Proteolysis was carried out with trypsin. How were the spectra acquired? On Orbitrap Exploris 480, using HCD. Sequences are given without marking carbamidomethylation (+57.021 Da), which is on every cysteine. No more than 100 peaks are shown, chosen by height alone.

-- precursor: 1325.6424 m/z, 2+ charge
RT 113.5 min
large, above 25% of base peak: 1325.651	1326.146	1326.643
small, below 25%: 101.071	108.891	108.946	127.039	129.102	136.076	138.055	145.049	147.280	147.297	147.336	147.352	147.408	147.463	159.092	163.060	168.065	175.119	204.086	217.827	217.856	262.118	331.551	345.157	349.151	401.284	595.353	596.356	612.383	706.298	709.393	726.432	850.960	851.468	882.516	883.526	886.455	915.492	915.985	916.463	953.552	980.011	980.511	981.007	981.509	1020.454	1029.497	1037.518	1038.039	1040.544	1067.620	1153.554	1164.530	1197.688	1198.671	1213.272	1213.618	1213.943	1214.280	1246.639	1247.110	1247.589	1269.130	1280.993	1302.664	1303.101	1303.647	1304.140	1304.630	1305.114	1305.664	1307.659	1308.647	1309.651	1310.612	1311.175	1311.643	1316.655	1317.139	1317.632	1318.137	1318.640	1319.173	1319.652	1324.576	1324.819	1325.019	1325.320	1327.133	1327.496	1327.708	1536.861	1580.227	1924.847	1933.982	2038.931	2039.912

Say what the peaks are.
980.51  y17++ M+1
980.01  y17++
1317.14  precursor-NH3++
1317.63  precursor-NH3++ M+1
981.01  y17++ M+2
175.12  y1
1318.14  precursor-NH3++ M+2
850.96  y15++
1316.66  precursor-H2O++
915.49  y16++
851.47  y15++ M+1
1318.64  precursor-NH3++ M+3
612.38  y5
953.55  y9
882.52  y8
1197.69  y11
345.16  b3
159.09  imm(W)
595.35  y5-NH3
726.43  y6
709.39  y6-NH3
1037.52  y18++
1924.85  b17
2038.93  b18
1536.86  y14-NH3
401.28  y3
883.53  y8 M+1
596.36  y5-NH3 M+1
981.51  y17++ M+3
1153.55  y20++

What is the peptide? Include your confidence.
SAWMTDEEFAREMLAGVNPNLIR (very high, 99%)

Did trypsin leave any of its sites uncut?
1 altogether: after R11.

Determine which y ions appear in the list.
y1, y3, y5, y6, y8, y9, y11, y15, y16, y17, y18 and y20.

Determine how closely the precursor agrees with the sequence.
m/z (calc) = 1325.6412; error = +0.9 ppm.